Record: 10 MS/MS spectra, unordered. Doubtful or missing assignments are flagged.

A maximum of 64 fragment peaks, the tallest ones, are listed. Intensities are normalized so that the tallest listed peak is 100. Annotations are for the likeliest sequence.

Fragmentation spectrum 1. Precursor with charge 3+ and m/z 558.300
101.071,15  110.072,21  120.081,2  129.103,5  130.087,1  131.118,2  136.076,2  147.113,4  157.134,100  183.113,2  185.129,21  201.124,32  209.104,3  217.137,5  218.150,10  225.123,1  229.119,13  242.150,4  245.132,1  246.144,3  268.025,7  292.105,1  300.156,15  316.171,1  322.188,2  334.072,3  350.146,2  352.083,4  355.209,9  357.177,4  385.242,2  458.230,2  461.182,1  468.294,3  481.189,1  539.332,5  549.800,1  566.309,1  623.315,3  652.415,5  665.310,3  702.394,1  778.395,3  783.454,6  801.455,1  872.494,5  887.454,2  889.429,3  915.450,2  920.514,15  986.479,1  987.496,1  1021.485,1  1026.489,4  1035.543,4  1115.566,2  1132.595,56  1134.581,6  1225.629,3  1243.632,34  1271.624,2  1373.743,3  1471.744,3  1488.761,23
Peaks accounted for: immonium Q = 101.071, immonium H = 110.072, y1-H2O = 129.103, y1-NH3 = 130.087, y1 = 147.113, a2 = 157.134, b2 = 185.129, y2-NH3 = 201.124, int. HA = 209.104, int. ML-CO = 217.137, y2 = 218.150, int. ID = 229.119, int. IQ = 242.150, int. ML = 245.132, b3 = 300.156, int. MLA = 316.171, int. ALH = 322.188, int. PDH = 350.146, y3 = 355.209, int. DIQ = 357.177, y4 = 468.294, int. PDHM = 481.189, y5 = 539.332, y6 = 652.415, int. PDHMLA = 665.310, y7 = 783.454, y8 = 920.514, b9 = 1021.485, y9 = 1035.543, y10-NH3 = 1115.566, y10 = 1132.595, y11-NH3 = 1243.632, y12 = 1373.743, y13-NH3 = 1471.744, y13 = 1488.761
Possible peptides: {"AIDIQPDHMLALHAK": "very strong"}

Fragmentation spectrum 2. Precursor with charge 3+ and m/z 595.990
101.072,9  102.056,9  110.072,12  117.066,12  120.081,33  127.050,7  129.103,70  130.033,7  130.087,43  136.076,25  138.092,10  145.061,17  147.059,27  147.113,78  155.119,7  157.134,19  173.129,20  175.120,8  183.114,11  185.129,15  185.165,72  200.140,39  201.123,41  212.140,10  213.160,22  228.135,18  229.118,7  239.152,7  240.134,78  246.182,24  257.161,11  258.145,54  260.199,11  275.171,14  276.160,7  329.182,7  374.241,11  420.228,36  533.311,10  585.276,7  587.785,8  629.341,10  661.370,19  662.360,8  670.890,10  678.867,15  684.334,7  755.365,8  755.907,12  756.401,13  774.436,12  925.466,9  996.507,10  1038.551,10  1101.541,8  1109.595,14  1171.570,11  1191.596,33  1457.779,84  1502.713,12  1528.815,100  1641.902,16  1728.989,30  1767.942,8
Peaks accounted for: a2 = 117.066, b2-H2O = 127.050, y1-H2O = 129.103, y1-NH3 = 130.087, b2 = 145.061, y1 = 147.113, int. LA-CO = 157.134, int. SL-CO = 173.129, int. SL-H2O = 183.114, int. LA = 185.129, int. SL = 201.123, int. DL = 229.118, b3-H2O = 240.134, y2 = 246.182, b3 = 258.145, b4 = 329.182, y3 = 420.228, y4 = 533.311, y11²⁺ = 629.341, y6 = 661.370, y12²⁺ = 678.867, y14-H2O²⁺ = 755.907, y14-NH3²⁺ = 756.401, y13 = 1457.779, y14 = 1528.815, y15 = 1641.902
Possible peptides: {"GSLATVRPDDLGAIC[+71.0371]VK": "strong"}

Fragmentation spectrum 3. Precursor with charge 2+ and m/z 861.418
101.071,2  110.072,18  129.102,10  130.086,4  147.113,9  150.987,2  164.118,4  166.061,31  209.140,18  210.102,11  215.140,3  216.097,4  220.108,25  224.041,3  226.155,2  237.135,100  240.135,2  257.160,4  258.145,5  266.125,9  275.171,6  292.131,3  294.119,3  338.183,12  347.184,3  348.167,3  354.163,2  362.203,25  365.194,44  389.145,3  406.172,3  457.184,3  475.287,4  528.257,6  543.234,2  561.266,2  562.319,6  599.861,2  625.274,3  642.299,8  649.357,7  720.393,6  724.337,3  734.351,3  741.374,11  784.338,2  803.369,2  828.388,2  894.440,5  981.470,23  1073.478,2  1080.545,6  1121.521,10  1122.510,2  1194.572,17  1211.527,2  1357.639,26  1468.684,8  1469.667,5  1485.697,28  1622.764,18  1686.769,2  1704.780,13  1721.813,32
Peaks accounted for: immonium Q = 101.071, immonium H = 110.072, y1-H2O = 129.102, y1-NH3 = 130.086, y1 = 147.113, a2 = 209.140, int. SQ = 216.097, b2 = 237.135, y2-H2O = 257.160, y2-NH3 = 258.145, int. HQ = 266.125, y2 = 275.171, int. QY = 292.131, b3-H2O = 347.184, b3-NH3 = 348.167, y3 = 362.203, b3 = 365.194, int. QYN = 406.172, y4 = 475.287, b4 = 528.257, int. HQYN = 543.234, y5 = 562.319, b5-NH3 = 625.274, b5 = 642.299, y6 = 649.357, y7 = 720.393, b13²⁺ = 724.337, y13-H2O²⁺ = 734.351, b6 = 741.374, y14-NH3²⁺ = 803.369, b7 = 828.388, y8 = 894.440, y9 = 981.470, b9 = 1073.478, y10 = 1080.545, y11 = 1194.572, y12 = 1357.639, y13-NH3 = 1468.684, y13 = 1485.697, y14 = 1622.764
Possible peptides: {"VHQYNVSC[+71.0371]ASSISQK": "strong"}

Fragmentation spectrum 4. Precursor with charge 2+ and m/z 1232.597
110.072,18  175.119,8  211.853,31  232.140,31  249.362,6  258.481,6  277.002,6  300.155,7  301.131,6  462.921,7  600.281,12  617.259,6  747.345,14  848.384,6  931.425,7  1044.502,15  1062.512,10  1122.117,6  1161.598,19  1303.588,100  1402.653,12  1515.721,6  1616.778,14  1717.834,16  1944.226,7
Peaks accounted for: immonium H = 110.072, y1 = 175.119, y2 = 232.140, b3 = 300.155, int. YH = 301.131, b5 = 600.281, b6 = 747.345, b7 = 848.384, b8-H2O = 931.425, b9-H2O = 1044.502, b9 = 1062.512, b10 = 1161.598, y12 = 1303.588, y13 = 1402.653, y14 = 1515.721, y15 = 1616.778, y16 = 1717.834
Possible peptides: {"IADYHFTTLVPNLGMVETDDGR": "strong"}

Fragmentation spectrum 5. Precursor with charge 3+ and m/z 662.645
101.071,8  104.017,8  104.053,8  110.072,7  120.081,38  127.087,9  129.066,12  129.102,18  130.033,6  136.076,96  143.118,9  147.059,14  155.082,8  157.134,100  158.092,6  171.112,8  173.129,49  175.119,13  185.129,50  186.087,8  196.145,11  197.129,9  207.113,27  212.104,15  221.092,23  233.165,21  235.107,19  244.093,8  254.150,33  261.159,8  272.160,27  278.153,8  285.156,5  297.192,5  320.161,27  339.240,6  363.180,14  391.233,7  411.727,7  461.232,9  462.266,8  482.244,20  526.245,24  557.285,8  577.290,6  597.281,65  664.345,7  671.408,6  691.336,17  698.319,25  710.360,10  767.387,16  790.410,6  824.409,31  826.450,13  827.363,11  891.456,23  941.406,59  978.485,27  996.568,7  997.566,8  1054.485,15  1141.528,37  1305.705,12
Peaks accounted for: immonium Q = 101.071, immonium M = 104.053, immonium Y = 136.076, y1-NH3 = 158.092, y1 = 175.119, int. GPG = 212.104, b2 = 221.092, int. VGQ = 285.156, b3 = 320.161, y3 = 363.180, y9²⁺ = 461.232, y4 = 526.245, y5 = 597.281, y6 = 710.360, y7 = 767.387, y8 = 824.409, y10 = 978.485
Possible peptides: {"YGVVGQETC[+71.0371]GPGGIAYGMR": "strong"}

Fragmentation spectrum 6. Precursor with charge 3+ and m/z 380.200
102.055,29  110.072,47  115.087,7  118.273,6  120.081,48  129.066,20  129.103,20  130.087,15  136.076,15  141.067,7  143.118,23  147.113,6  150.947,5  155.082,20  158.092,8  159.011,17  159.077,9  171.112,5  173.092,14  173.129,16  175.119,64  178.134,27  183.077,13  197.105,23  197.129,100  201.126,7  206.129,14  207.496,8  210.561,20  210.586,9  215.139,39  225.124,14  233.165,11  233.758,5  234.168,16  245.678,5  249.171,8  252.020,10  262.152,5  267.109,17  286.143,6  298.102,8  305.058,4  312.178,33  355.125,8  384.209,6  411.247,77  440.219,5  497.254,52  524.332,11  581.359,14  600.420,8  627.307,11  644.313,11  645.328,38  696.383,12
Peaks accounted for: a1 = 102.055, immonium H = 110.072, y1-NH3 = 158.092, y1 = 175.119, y3²⁺ = 206.129, a2 = 215.139, b2-H2O = 225.124, int. DGI = 286.143, y2 = 312.178, y7²⁺ = 384.209, y3 = 411.247, y8-NH3²⁺ = 440.219, y4 = 524.332, y5 = 581.359, y6 = 696.383
Possible peptides: {"ELEADGIVHR": "very strong"}

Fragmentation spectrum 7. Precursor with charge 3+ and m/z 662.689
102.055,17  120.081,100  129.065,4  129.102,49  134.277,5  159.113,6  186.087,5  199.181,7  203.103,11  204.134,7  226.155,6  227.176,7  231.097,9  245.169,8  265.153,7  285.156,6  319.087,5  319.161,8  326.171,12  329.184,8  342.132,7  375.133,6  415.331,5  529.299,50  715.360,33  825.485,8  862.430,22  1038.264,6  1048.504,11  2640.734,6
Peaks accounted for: immonium E = 102.055, immonium F = 120.081, a2 = 129.102, int. GQ = 186.087, int. LI-CO = 199.181, y2 = 204.134, int. LI = 227.176, y5²⁺ = 265.153, int. GQV = 285.156, y3 = 319.161, int. PLD = 326.171, int. GTGL = 329.184, y5 = 529.299, y7 = 715.360, b9 = 825.485, y8 = 862.430, y10 = 1048.504
Possible peptides: {"VGTGLIGQVIDAFGEPLDGK": "strong"}

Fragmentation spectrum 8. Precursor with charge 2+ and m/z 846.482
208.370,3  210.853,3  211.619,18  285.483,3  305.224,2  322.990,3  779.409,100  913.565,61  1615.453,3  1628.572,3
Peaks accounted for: b6 = 779.409, y7 = 913.565
Possible peptides: {"DEHLRKPEWLKIK": "weak"}

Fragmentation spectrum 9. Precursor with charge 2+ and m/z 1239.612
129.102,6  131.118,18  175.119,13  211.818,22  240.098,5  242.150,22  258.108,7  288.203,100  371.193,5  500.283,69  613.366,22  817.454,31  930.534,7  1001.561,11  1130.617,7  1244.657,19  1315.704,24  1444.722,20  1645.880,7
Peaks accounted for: y1 = 175.119, int. QE-H2O = 240.098, b2 = 242.150, int. QE = 258.108, y2 = 288.203, b3 = 371.193, y4 = 500.283, y5 = 613.366, y7 = 817.454, y8 = 930.534, y9 = 1001.561, y10 = 1130.617, y11 = 1244.657, y12 = 1315.704, y13 = 1444.722
Possible peptides: {"LQEQGYDTVEANEALGFLPDLR": "very strong"}

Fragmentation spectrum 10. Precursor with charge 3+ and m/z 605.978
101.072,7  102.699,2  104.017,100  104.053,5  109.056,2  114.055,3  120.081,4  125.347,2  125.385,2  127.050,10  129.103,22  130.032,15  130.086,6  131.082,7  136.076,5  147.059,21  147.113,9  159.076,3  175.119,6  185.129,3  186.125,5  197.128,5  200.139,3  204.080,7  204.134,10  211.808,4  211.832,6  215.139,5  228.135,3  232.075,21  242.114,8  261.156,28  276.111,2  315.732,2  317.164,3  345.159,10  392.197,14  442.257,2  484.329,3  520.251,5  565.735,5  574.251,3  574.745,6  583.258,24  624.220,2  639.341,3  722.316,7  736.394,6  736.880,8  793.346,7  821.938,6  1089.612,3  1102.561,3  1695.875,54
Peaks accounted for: immonium M = 104.053, y1-H2O = 129.103, y1-NH3 = 130.086, y3²⁺ = 131.082, a1 = 147.059, y1 = 147.113, y2-H2O = 186.125, a2 = 204.080, y2 = 204.134, b2 = 232.075, y3 = 261.156, a3 = 317.164, b3 = 345.159, y4 = 392.197, y6 = 520.251, y8 = 722.316, y15²⁺ = 736.394, y9 = 793.346, y12 = 1102.561
Possible peptides: {"C[+71.0371]GINVRPVIADSGAMGGK": "strong"}

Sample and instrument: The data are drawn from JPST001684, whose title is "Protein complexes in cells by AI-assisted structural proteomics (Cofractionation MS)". This sample is of Bacillus subtilis subsp. subtilis str. 168 origin. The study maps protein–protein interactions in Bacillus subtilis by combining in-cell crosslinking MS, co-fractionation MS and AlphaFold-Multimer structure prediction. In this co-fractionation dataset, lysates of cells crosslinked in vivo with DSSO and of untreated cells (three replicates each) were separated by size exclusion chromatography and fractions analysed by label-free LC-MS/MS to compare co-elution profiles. enzyme=trypsin. Source instrument: Q Exactive.